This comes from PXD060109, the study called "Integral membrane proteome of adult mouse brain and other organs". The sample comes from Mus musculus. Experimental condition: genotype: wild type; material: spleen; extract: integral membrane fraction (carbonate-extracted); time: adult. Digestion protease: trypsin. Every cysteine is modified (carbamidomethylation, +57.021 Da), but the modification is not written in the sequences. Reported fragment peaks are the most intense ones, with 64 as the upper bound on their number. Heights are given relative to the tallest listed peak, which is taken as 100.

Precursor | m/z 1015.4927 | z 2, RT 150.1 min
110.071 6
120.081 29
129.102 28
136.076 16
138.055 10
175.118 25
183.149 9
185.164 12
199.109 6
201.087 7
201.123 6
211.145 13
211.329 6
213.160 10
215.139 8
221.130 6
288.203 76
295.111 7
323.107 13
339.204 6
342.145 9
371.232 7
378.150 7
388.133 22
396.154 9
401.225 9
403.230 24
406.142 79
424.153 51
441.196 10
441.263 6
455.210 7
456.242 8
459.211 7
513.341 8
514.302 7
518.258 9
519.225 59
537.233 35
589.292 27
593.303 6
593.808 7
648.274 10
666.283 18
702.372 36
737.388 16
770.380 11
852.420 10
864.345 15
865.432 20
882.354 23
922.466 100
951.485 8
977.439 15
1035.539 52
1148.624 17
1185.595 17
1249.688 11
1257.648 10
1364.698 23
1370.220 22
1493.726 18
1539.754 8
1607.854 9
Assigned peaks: 922.466 is y8+, 406.142 is b3-H2O+, 288.203 is y2+, 519.225 is b4-H2O+, 1035.539 is y9+, 424.153 is b3+, 702.372 is y6+, 537.233 is b4+, 120.081 is F immonium, 589.292 is y5+, 175.118 is y1+, 403.230 is y3+, 882.354 is b7+, 1364.698 is y12+, 865.432 is y7+, 666.283 is b5+, 1493.726 is y13+, 1148.624 is y10+, 136.076 is Y immonium, 864.345 is b7-H2O+, 977.439 is b8-H2O+, 323.107 is b2+, 1249.688 is y11+, 648.274 is b5-H2O+, 396.154 is a3+, 518.258 is y4+, 215.139 is internal TL, 295.111 is a2+
Rank 1: [Formyl]-M[Oxidation]FTLEDTLLGYIADDLR
Match confidence: 0.85
Other contenders: none
Molecular formula: C90H140N20O31S
Error: -0.3 ppm
Share of listed intensity explained: 70%
Backbone bonds with an ion: 15 of 16
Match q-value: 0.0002
Protein: ADP-ribosyl cyclase/cyclic ADP-ribose hydrolase 1 (Cd38, P56528)
Position in protein: 146-162